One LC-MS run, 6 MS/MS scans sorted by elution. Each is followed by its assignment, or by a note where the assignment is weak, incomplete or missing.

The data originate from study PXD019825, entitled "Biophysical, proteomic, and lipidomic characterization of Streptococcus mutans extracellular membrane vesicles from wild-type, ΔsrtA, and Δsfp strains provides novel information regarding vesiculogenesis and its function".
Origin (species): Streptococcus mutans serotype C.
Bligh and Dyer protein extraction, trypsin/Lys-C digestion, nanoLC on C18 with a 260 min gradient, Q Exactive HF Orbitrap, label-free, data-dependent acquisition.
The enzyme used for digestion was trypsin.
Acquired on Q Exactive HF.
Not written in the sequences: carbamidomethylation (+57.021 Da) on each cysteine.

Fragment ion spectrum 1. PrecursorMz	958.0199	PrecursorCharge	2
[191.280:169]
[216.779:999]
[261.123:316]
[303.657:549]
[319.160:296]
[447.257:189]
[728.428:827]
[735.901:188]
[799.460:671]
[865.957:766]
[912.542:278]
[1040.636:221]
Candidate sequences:
#1 ALPYWEDKIAPALKDGK (prob. 99%)
Molecular formula: C90H139N21O25 | Precursor error: +0.1 ppm | Backbone bonds with an ion: 8 of 16 | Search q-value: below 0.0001 | Neutral mass: 1914.025 Da | Order taken from the database: A1-L2, P3-Y4, W5-D7, P11-L13, D15-K17
Assignments: internal-PY at 261.123, y3 at 319.160, y4 at 447.257, y7 at 728.428, y13++ at 735.901, y8 at 799.460, y15++ at 865.957, y9 at 912.542, y10 at 1040.636

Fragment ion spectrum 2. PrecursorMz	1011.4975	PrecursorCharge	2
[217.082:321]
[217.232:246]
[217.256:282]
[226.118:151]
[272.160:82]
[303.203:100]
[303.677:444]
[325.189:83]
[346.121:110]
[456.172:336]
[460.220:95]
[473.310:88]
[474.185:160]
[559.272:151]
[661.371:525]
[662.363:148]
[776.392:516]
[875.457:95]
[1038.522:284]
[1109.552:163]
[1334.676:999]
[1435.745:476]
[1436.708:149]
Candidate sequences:
#1 SEEAGITPQAYVDGMAVGVK (prob. 99%)
Molecular formula: C87H140N22O31S | Precursor error: +1.4 ppm | Backbone bonds with an ion: 12 of 19 | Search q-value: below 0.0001 | Neutral mass: 2020.980 Da | Order taken from the database: S1-E2, A4-G5, P8-Q9, G14-M15, A16-V17, G18-K20
Assignments: b2 at 217.082, internal-PQ at 226.118, internal-GIT at 272.160, y3 at 303.203, b3 at 346.121, b5-H2O at 456.172, internal-PQAY at 460.220, y5 at 473.310, b5 at 474.185, y7 at 661.371, y8 at 776.392, y9 at 875.457, y10 at 1038.522, y11 at 1109.552, y13 at 1334.676, y14 at 1435.745

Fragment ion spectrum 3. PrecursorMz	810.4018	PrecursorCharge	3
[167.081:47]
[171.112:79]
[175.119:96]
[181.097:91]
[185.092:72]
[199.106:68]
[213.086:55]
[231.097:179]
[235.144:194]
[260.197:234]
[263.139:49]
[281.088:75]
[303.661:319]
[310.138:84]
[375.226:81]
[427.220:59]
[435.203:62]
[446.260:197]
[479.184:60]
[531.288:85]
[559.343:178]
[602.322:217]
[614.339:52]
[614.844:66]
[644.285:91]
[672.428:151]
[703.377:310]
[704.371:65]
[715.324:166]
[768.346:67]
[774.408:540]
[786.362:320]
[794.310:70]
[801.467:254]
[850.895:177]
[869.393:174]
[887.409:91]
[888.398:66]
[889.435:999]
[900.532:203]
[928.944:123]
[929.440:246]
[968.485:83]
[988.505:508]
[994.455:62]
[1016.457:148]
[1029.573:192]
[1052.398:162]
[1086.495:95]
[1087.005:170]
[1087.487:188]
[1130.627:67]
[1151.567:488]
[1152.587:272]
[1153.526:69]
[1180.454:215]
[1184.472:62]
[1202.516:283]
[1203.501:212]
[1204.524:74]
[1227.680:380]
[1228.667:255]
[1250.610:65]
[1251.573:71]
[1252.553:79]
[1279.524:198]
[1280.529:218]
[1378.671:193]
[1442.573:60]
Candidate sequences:
#1 KQEEEAATEADPTEVELLADIK (prob. 99%)
Molecular formula: C103H169N25O42 | Precursor error: -0.9 ppm | Backbone bonds with an ion: 16 of 21 | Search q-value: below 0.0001 | Neutral mass: 2428.184 Da | Order taken from the database: K1-E5, I21-K22
Assignments: b3-NH3++ at 185.092, y2 at 260.197, y3 at 375.226, internal-PTEV at 427.220, b8-H2O++ at 435.203, y4 at 446.260, y5 at 559.343, y11++ at 614.339, y11++ isotope at 614.844, b5 at 644.285, y6 at 672.428, b6 at 715.324, b7-H2O at 768.346, b7 at 786.362, y7 at 801.467, b8-H2O at 869.393, b8 at 887.409, y8 at 900.532, b9 at 1016.457, y9 at 1029.573, b10 at 1087.487, y10 at 1130.627, b11 at 1202.516, y11 at 1227.680

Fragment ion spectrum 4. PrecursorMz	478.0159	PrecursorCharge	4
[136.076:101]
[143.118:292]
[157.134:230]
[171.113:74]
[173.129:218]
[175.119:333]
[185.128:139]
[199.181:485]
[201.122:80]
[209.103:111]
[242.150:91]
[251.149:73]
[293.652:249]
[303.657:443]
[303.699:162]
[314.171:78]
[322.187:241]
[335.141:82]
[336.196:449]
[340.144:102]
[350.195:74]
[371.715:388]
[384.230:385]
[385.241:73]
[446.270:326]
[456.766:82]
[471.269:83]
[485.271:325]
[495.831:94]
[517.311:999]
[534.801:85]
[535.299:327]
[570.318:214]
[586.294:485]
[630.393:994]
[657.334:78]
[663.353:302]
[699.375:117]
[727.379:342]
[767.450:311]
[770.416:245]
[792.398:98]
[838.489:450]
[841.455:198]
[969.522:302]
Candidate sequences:
#1 AKRDDLAAVMAHLAASLR (prob. 99%)
Molecular formula: C81H141N27O24S | Precursor error: -1.0 ppm | Backbone bonds with an ion: 12 of 17 | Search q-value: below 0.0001 | Neutral mass: 1908.034 Da | Order taken from the database: A1-D4, A15-L17
Assignments: internal-AV-CO at 143.118, internal-AV at 171.113, internal-SL-CO at 173.129, y1 at 175.119, internal-SL at 201.122, internal-AH at 209.103, internal-AAV at 242.150, internal-HL at 251.149, b5++ at 293.652, internal-MAH at 340.144, b6++ at 350.195, y7++ at 384.230, y4 at 446.270, b4 at 471.269, y9++ at 485.271, y5 at 517.311, y10++ at 534.801, y11++ at 570.318, b5 at 586.294, y6 at 630.393, b6 at 699.375, y7 at 767.450, b7 at 770.416, y8 at 838.489, b8 at 841.455, y9 at 969.522
Further peaks fit a co-eluting peptide: IAELITEGANVFR, charge 3, m/z 478.26; its peaks: b2 at 185.128, b3 at 314.171, y2 at 322.187, y4 at 535.299, y6 at 663.353, y7 at 792.398

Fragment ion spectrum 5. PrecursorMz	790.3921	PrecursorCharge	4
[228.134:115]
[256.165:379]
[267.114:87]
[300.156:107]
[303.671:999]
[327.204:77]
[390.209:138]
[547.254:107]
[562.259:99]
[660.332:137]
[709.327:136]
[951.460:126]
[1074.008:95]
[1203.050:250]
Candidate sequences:
#1 GVVVAETVEQAVEAAHEM(+15.99)LLDNKFGDSGAR (prob. 60%)
#2 anything else (prob. 40%)
Neutral mass: 3157.539 Da
Assignments: b3 at 256.165, internal-VAE at 300.156, y4 at 390.209, y6 at 562.259, y7 at 709.327, y9 at 951.460, y20++ at 1074.008

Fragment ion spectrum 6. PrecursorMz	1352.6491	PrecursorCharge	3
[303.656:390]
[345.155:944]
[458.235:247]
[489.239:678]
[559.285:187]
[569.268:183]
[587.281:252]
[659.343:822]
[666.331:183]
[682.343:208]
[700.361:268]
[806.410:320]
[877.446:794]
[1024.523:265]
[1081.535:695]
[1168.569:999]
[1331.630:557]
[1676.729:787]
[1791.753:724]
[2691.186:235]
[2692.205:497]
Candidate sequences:
#1 TGWIEILGAGMVHPSVLEMSGVDSEEYSGFAFGLGQER (prob. 85%)
#2 anything else (prob. 15%)
Molecular formula: C180H271N45O58S2 | Precursor error: +4.3 ppm | Backbone bonds with an ion: 15 of 37 | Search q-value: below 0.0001 | Neutral mass: 4054.925 Da | Order taken from the database: T1-W3, L7-H13, P14-V22, S24-E26, G33-L34, G35-R38
Assignments: b3 at 345.155, b4 at 458.235, y4 at 489.239, a5 at 559.285, b5-H2O at 569.268, b5 at 587.281, y6 at 659.343, b6-H2O at 682.343, b6 at 700.361, y7 at 806.410, y8 at 877.446, y9 at 1024.523, y10 at 1081.535, y11 at 1168.569, y12 at 1331.630, y15 at 1676.729, y16 at 1791.753, y25 at 2691.186, y25 isotope at 2692.205